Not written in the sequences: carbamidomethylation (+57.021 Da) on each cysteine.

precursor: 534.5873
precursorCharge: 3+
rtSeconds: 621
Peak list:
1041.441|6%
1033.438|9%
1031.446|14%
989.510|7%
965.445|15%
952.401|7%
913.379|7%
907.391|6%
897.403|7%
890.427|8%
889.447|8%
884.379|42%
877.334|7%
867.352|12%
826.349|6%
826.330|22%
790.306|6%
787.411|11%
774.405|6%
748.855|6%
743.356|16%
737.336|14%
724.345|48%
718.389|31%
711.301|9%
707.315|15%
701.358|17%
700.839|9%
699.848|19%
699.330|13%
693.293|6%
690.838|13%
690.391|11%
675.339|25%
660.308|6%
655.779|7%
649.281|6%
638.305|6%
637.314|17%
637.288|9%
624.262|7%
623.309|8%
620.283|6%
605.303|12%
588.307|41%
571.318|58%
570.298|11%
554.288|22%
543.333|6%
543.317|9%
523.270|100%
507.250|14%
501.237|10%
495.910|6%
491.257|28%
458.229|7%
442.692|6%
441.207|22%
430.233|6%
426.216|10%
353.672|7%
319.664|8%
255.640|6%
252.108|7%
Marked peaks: y3 426.216 | y4 523.270 | y5 637.314 | y6 724.345 | y7 884.379 | y7(2+) 442.692 | y8 1031.446 | y12(2+) 737.336 | b4 458.229 | b5 571.318 | b6 718.389 | b8 965.445 | y5-NH3 620.283 | y6-NH3 707.315 | y6-H2O(2+) 353.672 | y7-NH3 867.352 | b4-NH3 441.207 | b5-NH3 554.288 | b6-NH3 701.358 | b11-NH3(2+) 637.288 | a6 690.391 | internal NH 252.108
Best candidate: KTNNIFCSNPNHR
Est. probability: 99%
Theoretical neutral mass: 1600.7529 Da
Error: -8.0 ppm
Intensity explained: 53%
Backbone bonds with an ion: 8 of 12
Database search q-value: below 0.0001
Species: Homo sapiens
Precursor neutral mass: 1600.740 Da
Residues whose order the peaks leave open: T2-N4, N11-R13
Likely also present: DSSGQHVDVSPTSQR, charge 3, m/z 533.91; its peaks: y4 491.257 | y5 588.307 | y6 675.339 | b7 711.301 | y7 774.405 | b8 826.330

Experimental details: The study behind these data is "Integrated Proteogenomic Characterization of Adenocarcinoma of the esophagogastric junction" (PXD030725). The sample material stems from Homo sapiens. Peptides were produced with trypsin as the protease. Instrument for these spectra: autoflex.